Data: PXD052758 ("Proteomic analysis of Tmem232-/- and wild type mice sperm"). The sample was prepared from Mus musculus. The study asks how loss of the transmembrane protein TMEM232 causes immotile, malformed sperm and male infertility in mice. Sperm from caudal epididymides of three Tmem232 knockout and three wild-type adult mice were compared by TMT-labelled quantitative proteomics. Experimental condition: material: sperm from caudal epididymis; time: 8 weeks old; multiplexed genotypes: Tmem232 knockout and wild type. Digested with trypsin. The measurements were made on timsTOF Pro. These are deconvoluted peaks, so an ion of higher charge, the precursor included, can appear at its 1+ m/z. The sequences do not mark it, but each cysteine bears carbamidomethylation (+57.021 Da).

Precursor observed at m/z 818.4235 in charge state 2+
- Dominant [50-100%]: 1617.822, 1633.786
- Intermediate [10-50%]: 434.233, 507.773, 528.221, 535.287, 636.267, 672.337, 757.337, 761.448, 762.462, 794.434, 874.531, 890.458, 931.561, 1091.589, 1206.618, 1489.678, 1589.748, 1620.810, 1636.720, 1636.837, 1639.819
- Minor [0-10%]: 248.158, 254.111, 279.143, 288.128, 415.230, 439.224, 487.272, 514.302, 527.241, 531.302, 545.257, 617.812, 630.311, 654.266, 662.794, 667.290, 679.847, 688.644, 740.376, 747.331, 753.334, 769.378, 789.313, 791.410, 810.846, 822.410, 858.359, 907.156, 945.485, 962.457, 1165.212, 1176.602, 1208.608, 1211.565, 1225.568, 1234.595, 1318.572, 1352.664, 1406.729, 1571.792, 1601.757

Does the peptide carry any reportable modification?
No modification to report.

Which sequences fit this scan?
{"QTSLDCGILITWTK": "99%"}

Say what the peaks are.
y2 at 248.16, y3 at 434.23, internal LITW at 514.30, b5-H2O at 527.24, b5-NH3 at 528.22, y4 at 535.29, b5 at 545.26, y6 at 761.45, b8-NH3 at 858.36, y7 at 874.53, y8 at 931.56, y9 at 1091.59, y10 at 1206.62, y12 at 1406.73

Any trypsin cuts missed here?
None.

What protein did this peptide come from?
Hexokinase-1 (Hk1, P17710), residues 664 to 677.

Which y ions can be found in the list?
y2, y3, y4, y6, y7, y8, y9, y10 and y12.